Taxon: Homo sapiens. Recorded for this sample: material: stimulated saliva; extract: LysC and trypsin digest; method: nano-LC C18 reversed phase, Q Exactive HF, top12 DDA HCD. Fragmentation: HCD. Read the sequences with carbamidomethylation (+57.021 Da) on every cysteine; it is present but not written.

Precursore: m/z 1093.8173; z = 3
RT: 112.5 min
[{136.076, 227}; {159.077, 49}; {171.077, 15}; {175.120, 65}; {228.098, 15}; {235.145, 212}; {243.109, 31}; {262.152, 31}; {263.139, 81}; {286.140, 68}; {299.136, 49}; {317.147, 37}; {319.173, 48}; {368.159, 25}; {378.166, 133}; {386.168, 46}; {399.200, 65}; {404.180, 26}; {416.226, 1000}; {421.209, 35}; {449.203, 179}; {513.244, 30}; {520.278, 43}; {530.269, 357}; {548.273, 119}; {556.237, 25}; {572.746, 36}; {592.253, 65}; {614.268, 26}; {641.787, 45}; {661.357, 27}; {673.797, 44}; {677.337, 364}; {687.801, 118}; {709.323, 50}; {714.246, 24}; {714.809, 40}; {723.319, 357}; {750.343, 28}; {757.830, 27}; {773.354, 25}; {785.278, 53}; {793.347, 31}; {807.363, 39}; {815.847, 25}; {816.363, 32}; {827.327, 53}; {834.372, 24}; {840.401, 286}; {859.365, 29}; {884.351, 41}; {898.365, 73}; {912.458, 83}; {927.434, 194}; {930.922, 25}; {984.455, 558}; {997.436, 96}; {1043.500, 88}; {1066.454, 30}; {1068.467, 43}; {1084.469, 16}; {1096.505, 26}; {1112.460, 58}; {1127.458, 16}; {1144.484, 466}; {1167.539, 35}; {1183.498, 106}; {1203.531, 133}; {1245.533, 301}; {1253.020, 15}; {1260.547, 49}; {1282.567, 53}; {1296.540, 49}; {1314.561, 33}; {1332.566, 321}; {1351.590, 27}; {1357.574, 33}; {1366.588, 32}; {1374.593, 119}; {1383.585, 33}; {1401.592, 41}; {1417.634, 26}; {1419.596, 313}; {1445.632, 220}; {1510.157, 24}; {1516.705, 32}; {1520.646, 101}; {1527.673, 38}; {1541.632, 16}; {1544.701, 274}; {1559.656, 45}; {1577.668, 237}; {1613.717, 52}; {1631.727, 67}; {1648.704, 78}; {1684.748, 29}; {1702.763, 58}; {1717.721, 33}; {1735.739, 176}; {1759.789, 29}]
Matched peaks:
* 175.120 = y1+
* 262.152 = y2+
* 319.173 = y3+
* 416.226 = y4+
* 530.269 = y5+
* 677.337 = y6+
* 840.401 = y7+
* 927.434 = y8+
* 984.455 = y9+
* 1144.484 = y10+
* 572.746 = y10++
* 1245.533 = y11+
* 1332.566 = y12+
* 1419.596 = y13+
* 1520.646 = y14+
* 1577.668 = y15+
* 1648.704 = y16+
* 1735.739 = y17+
* 1253.020 = y24++
* 1366.588 = y26++
* 263.139 = b2+
* 378.166 = b3+
* 449.203 = b4+
* 548.273 = b5+
* 661.357 = b6+
* 912.458 = b8+
* 1043.500 = b9+
* 1203.531 = b10+
* 1260.547 = b11+
* 1374.593 = b12+
* 687.801 = b12++
* 1445.632 = b13+
* 723.319 = b13++
* 1544.701 = b14+
* 1631.727 = b15+
* 816.363 = b15++
* 1702.763 = b16+
* 1759.789 = b17+
* 930.922 = b18++
* 399.200 = y4-NH3+
* 513.244 = y5-NH3+
* 1127.458 = y10-NH3+
* 614.268 = y11-H2O++
* 1314.561 = y12-H2O+
* 1401.592 = y13-H2O+
* 1559.656 = y15-H2O+
* 815.847 = y16-H2O++
* 1717.721 = y17-H2O+
* 859.365 = y17-H2O++
* 1357.574 = b12-NH3+
* 714.809 = b13-NH3++
* 1527.673 = b14-NH3+
* 1613.717 = b15-H2O+
* 807.363 = b15-H2O++
* 1684.748 = b16-H2O+
* 235.145 = a2+
* 421.209 = a4+
* 520.278 = a5+
* 1417.634 = a13+
* 1516.705 = a14+
* 159.077 = int(SA)
* 243.109 = int(GNA)
* 286.140 = int(VDA)
* 317.147 = int(SAGT)
* 136.076 = imm. Y
Call: YVDAVINHMCGNAVSAGTSSTCGSYFNPGSR (firm, 99%)
Chemical formula: C136H207N41O48S3
Calculated monoisotopic mass: 3278.4179 Da
Mass error: +3.7 ppm
Intensity explained: 86%
Bonds covered: 29 of 30
Order not shown by the fragments: Y1-V2